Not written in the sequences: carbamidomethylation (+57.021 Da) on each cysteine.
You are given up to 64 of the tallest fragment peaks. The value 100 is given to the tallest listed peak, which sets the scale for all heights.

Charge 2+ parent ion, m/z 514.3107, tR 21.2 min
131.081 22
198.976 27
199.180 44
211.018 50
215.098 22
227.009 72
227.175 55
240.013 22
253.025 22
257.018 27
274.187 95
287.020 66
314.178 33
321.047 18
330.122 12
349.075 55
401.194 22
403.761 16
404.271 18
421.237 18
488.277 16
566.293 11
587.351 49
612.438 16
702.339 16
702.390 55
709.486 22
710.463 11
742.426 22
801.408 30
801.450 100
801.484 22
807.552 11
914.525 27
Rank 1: LLVDVVDVR (confidence 0.99)
PTMs: none; Calculated mass: 1026.6073 Da; Explained intensity: 39%; Bond coverage: 6 of 8; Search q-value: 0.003; Cleavage: one end was not made by the enzyme
Peaks accounted for:
| m/z | ion |
|---|---|
| 801.450 | y7 |
| 274.187 | y2 |
| 227.175 | b2 |
| 702.390 | y6 |
| 587.351 | y5 |
| 199.180 | a2 |
| 914.525 | y8 |
| 488.277 | y4 |

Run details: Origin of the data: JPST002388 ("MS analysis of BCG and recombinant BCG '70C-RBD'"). The protease here was trypsin. Run on TripleTOF 5600.